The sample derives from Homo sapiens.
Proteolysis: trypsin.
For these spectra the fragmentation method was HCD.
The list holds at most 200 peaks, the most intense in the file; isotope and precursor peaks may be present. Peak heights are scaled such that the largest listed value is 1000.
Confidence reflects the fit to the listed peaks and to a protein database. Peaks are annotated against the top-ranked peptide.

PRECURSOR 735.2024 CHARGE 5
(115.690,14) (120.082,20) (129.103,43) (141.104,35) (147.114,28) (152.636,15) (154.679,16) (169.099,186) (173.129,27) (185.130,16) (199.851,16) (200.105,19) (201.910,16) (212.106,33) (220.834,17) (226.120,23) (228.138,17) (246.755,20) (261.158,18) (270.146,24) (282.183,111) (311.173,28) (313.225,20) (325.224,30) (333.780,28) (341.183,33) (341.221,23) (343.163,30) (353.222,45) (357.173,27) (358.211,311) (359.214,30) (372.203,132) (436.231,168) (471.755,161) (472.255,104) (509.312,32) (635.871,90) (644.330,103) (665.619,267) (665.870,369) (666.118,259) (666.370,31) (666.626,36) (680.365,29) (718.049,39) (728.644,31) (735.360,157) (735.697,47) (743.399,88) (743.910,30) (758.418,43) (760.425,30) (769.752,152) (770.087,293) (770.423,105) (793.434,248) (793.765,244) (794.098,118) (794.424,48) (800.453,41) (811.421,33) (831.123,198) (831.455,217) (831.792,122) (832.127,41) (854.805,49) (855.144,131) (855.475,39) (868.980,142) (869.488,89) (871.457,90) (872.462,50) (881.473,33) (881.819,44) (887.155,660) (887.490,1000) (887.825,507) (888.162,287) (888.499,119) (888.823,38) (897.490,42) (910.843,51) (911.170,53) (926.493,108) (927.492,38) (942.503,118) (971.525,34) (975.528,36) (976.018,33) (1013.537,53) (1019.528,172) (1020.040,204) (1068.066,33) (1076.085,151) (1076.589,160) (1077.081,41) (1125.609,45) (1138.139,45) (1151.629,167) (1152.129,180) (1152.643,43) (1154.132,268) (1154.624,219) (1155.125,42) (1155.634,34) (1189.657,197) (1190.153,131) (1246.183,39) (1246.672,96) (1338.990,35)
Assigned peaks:
y1 147.114
y2 261.158
y3 358.211
y7 758.418
y11++ 635.871
y13++ 743.910
y14++ 800.453
y15++ 868.980
y16++ 926.493
y17++ 1019.528
y18++ 1076.085
y19++ 1125.609
y20++ 1154.132
y20+++ 769.752
y21++ 1189.657
y21+++ 793.434
y22++ 1246.183
y22+++ 831.123
y23+++ 854.805
y24+++ 887.155
y25+++ 910.843
b6 644.330
b7 743.399
b8 871.457
b9 942.503
b10 1013.537
y1-H2O 129.103
y3-NH3 341.183
b3-H2O 270.146
a2 173.129
AP-CO internal 141.104
AP internal 169.099
AL internal 185.130
QA internal 200.105
PN internal 212.106
VQ internal 228.138
PAL internal 282.183
VPN internal 311.173
LAGV internal 341.221
QDV internal 343.163
APAL internal 353.222
PALAGV internal 509.312
imm(F) 120.082
y3 iso1 359.214
y20+++ iso1 770.087
y20+++ iso2 770.423
y21+++ iso1 793.765
y21+++ iso2 794.098
y22+++ iso1 831.455
y22+++ iso2 831.792
y22+++ iso3 832.127
y23+++ iso1 855.144
y23+++ iso2 855.475
y15++ iso1 869.488
b8 iso1 872.462
y24+++ iso1 887.490
y24+++ iso2 887.825
y24+++ iso3 888.162
y25+++ iso1 911.170
y18++ iso1 1076.589
y18++ iso2 1077.081
y21++ iso1 1190.153
Interpretation: LSSLQDVQAAPALAGVLWDHLSEKRVEPGFVPNK
Chance of being right: 0.99
Modified residues: none | Molecular formula: C166H263N45O49 | Precursor mass error: +7.7 ppm | Backbone bonds with an ion: 21 of 33